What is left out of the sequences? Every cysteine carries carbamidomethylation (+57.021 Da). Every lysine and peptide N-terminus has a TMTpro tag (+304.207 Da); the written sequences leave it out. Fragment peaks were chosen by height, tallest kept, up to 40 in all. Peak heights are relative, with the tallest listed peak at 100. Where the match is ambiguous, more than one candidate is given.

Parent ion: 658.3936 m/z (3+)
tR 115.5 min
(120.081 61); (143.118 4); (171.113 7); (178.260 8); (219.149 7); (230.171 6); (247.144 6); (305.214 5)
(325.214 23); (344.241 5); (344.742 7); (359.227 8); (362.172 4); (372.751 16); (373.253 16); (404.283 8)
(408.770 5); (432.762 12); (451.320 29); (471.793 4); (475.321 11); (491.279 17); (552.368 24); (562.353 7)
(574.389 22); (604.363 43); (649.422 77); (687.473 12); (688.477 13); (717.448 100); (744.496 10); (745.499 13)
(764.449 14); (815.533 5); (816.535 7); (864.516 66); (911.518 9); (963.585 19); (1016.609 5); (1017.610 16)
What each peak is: y1 = 451.320, y2 = 552.368, y3 = 649.422, y3 2+ = 325.214, y4 = 764.449, y5 = 911.518, b2 = 491.279, b3 = 604.363, b4 = 717.448, b5 = 864.516, b6 = 963.585, internal-FV-CO = 219.149, internal-FV = 247.144, internal-VFD = 362.172, imm(F) = 120.081, whole tag = 305.214
First choice: ADLIFVVFDPTK
Assignment confidence: very high, 99%
Also possible: none in contention
Modified residues: only the fixed ones | Theoretical neutral mass: 1972.1530 Da | Precursor error: +3.0 ppm | Matched intensity: 69% | Backbone bonds with an ion: 10 of 11 | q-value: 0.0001 | Species: Mus musculus | Residues whose order the peaks leave open: A1-D2

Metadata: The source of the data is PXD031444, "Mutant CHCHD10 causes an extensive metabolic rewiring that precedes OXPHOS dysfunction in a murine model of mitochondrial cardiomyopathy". Sample: Mus musculus. For digestion, trypsin was used. The measurements used Orbitrap Fusion Lumos as the mass spectrometer and HCD for fragmentation.